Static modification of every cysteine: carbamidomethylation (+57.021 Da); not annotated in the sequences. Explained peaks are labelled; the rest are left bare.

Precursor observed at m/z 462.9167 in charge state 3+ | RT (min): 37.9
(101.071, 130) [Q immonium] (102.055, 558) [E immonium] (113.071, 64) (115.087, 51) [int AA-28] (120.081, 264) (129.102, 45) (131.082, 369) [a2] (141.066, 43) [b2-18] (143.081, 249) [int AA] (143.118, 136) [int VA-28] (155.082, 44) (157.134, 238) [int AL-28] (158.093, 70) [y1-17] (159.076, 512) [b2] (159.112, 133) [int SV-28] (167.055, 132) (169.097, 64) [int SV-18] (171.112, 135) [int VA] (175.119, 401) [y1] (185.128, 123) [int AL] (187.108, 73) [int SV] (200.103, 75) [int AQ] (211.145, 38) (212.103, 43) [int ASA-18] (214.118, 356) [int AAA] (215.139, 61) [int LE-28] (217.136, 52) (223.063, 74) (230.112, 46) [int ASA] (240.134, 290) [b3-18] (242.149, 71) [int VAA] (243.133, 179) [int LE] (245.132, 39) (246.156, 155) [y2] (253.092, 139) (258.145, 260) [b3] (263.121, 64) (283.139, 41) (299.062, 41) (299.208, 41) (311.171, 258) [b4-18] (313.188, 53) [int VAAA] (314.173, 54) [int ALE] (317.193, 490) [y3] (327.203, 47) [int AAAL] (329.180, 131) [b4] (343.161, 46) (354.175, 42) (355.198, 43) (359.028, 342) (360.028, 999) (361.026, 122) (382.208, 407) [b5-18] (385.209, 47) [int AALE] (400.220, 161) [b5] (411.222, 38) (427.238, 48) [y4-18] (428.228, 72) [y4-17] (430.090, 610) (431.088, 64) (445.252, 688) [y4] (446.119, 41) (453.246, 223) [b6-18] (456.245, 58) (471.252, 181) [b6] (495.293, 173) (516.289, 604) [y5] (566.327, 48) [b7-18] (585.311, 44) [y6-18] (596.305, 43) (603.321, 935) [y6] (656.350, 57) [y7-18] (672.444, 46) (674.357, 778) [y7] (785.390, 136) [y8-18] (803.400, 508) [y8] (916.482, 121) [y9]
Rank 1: ASVAAALEASAQAAR (confidence 0.99)
Protein's organism: Caulobacter vibrioides
Stretches of unproven order: A1-S2

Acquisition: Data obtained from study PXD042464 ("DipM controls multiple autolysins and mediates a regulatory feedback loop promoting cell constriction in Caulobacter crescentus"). The sample under study is from Caulobacter vibrioides. The sample: strain: NA1000 derivative; material: cells; extract: anti-FLAG co-immunoprecipitation after formaldehyde crosslinking. The proteins were cleaved with trypsin. Fragmentation by HCD; spectra measured on Q Exactive Plus.